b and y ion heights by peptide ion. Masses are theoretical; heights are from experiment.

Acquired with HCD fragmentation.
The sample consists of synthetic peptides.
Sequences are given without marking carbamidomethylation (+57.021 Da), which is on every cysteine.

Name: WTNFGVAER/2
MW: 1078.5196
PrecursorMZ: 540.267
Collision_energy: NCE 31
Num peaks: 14
175.119 240 y1
288.134 230 b2
304.162 70 y2
339.682 30 y6 2+
375.199 410 y3
402.177 80 b3
474.267 180 y4
531.289 759 y5
549.246 20 b4
678.357 450 y6
776.373 20 b7
792.400 999 y7
893.448 519 y8
905.415 20 b8

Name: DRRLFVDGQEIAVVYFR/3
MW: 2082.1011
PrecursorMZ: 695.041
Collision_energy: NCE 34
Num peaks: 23
175.119 220 y1
214.622 40 b3 2+
322.187 40 y2
344.698 20 b5 2+
394.232 160 b6 2+
451.746 999 b7 2+
480.257 40 b8 2+
485.251 60 y3
544.286 50 b9 2+
584.319 100 y4
608.807 170 b10 2+
665.349 50 b11 2+
683.388 110 y5
700.868 110 b12 2+
750.402 90 b13 2+
754.425 200 y6
799.936 60 b14 2+
867.509 100 y7
881.468 30 b15 2+
902.484 10 b7
955.002 10 b16 2+
996.551 30 y8
1181.631 150 y10

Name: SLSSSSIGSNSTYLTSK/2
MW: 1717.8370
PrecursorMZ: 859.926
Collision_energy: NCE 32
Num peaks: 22
147.113 70 y1
201.123 380 b2
234.145 160 y2
288.155 150 b3
335.193 280 y3
375.187 40 b4
448.277 190 y4
462.219 30 b5
549.251 30 b6
585.804 10 y11 2+
611.340 150 y5
662.336 20 b7
712.388 80 y6
799.420 90 y7
913.463 80 y8
1000.495 200 y9
1057.516 999 y10
1170.600 220 y11
1257.632 210 y12
1344.664 120 y13
1431.696 80 y14
1518.728 80 y15

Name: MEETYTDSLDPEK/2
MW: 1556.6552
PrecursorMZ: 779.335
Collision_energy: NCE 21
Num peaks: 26
147.113 70 y1
261.090 879 b2
276.155 10 y2
373.208 689 y3
390.133 480 b3
488.235 330 y4
491.181 340 b4
534.248 30 y9 2+
584.772 20 y10 2+
601.319 70 y5
649.293 130 y11 2+
654.244 220 b5
688.351 200 y6
713.815 110 y12 2+
755.292 130 b6
803.378 380 y7
870.319 80 b7
904.426 999 y8
957.351 30 b8
1067.489 689 y9
1070.435 80 b9
1168.537 679 y10
1185.462 300 b10
1297.579 869 y11
1411.557 40 b12
1426.622 120 y12